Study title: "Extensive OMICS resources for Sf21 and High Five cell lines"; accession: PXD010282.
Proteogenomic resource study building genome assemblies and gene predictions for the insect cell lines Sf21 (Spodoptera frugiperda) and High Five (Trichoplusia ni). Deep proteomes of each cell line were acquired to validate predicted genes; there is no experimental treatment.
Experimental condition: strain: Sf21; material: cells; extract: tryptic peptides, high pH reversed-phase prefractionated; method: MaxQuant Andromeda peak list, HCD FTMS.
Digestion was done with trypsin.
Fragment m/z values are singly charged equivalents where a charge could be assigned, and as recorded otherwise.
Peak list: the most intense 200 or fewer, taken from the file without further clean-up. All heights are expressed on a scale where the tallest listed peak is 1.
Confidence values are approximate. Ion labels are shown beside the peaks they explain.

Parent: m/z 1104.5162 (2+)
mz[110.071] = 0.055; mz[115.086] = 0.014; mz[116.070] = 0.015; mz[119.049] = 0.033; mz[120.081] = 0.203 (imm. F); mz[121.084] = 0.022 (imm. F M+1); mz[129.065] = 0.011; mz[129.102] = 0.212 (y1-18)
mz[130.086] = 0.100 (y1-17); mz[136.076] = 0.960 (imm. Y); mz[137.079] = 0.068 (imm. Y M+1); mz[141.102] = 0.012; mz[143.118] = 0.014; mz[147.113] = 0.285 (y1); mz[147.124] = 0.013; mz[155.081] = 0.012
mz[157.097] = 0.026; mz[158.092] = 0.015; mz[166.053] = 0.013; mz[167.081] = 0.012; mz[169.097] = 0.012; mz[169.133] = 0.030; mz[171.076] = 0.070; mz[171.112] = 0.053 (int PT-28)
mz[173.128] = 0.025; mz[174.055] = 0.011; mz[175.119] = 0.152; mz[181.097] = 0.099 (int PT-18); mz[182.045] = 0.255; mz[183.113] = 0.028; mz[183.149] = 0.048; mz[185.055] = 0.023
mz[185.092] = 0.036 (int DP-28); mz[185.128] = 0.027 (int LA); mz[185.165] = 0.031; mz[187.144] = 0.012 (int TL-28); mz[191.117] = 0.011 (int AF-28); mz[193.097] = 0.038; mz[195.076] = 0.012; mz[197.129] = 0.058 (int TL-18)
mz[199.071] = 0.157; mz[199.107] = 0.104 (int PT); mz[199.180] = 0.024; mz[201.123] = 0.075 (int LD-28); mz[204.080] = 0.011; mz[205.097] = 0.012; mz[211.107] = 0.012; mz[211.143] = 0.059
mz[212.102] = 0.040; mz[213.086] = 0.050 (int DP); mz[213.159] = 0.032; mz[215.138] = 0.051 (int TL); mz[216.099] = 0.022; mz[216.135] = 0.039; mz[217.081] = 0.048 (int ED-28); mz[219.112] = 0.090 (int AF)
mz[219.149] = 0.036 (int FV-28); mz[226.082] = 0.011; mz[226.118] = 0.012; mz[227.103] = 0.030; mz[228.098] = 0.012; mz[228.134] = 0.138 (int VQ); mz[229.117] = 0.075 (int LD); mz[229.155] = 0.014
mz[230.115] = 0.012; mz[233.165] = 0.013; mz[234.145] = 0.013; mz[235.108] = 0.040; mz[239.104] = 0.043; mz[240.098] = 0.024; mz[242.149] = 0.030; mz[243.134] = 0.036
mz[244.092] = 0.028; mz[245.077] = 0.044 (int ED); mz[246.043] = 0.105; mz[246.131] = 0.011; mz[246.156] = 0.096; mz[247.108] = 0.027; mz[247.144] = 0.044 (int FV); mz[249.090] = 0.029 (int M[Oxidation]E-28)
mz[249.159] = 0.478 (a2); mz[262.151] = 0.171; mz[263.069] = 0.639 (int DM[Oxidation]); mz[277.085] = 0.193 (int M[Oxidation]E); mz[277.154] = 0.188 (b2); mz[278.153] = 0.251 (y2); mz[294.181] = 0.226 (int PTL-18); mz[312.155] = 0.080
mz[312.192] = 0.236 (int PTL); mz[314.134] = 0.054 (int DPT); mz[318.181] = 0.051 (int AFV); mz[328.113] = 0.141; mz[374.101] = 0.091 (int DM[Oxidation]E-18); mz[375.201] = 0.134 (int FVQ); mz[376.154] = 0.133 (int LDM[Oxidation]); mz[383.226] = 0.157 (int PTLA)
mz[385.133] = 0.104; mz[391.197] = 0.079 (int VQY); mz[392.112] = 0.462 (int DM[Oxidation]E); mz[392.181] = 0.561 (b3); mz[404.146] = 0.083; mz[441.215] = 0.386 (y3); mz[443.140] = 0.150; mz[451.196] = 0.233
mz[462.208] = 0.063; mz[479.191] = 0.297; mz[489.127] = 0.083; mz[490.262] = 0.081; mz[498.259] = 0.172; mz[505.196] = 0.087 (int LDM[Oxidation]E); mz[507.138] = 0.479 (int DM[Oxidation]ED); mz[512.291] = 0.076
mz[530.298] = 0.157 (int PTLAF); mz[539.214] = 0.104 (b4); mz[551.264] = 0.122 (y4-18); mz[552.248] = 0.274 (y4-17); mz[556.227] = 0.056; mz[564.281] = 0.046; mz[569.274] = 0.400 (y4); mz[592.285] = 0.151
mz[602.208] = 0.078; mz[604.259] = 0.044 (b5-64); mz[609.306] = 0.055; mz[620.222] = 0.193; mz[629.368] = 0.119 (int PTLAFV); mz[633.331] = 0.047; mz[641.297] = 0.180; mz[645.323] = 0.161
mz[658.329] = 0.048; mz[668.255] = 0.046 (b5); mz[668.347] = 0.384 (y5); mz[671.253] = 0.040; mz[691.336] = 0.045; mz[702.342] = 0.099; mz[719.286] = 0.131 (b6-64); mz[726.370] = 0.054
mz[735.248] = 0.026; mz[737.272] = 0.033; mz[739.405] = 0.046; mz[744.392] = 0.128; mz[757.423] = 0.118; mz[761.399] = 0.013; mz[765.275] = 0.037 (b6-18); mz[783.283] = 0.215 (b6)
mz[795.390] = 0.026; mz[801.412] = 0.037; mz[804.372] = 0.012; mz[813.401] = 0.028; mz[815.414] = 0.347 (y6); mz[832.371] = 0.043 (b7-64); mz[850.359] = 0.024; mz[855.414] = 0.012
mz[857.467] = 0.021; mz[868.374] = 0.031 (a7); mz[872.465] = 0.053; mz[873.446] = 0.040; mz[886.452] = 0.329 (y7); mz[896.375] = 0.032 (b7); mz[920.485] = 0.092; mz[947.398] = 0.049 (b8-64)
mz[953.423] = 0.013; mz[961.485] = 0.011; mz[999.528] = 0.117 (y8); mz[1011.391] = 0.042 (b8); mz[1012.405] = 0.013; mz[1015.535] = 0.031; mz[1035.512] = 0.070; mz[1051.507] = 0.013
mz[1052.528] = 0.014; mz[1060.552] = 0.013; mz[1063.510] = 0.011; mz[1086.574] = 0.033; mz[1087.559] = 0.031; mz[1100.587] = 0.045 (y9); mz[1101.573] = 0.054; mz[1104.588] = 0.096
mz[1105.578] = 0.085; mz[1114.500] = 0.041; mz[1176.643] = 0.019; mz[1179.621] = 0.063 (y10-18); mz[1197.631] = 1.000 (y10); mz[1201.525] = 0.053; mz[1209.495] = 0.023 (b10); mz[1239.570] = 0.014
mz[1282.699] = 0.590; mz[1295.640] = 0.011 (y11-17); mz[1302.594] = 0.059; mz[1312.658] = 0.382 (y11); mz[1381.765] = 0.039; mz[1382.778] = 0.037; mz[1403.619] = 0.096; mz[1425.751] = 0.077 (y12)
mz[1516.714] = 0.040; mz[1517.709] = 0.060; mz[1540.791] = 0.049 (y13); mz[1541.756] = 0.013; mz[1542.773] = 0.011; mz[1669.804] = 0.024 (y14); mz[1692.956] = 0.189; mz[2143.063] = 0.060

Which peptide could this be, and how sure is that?
YLDM[Oxidation]EDIDPTLAFVQYMK - 99%

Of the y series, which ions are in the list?
y1, y2, y3, y4, y5, y6, y7, y8, y9, y10, y11, y12, y13 and y14.